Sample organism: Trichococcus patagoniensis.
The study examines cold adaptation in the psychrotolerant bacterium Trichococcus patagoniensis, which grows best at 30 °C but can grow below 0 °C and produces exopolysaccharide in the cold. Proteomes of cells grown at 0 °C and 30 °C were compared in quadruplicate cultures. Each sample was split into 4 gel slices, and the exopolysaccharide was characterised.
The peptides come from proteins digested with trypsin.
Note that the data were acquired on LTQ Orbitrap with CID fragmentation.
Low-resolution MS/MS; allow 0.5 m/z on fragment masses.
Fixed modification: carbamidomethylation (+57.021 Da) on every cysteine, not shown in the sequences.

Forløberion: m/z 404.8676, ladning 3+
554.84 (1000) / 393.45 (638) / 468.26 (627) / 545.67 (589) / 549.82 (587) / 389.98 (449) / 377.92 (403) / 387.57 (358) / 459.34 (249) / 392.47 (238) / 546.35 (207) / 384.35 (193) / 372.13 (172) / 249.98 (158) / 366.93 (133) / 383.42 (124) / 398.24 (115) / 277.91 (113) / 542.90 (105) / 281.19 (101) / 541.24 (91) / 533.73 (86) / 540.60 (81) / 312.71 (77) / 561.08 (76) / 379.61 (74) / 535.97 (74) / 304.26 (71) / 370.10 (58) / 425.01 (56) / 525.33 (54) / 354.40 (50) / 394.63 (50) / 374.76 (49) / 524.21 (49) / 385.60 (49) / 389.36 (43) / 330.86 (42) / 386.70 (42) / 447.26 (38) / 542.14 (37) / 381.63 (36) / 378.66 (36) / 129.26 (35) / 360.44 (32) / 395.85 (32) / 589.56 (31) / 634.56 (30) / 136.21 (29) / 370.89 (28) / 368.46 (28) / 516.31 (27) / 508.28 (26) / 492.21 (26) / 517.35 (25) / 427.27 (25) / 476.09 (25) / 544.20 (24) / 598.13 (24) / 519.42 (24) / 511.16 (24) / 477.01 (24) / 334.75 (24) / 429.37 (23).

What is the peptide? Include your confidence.
NYM[+15.9949]KVNYHK
Conf.: firm, 99%

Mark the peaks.
447.26	y3
281.19	y4^2
468.26	y7^2
549.82	y8^2
366.93	y8^3
533.73	b8^2
249.98	a2
136.21	imm. Y

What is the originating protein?
Helix-turn-helix protein (C8U37_104135, A0A2T5INV2), residues 173 to 181.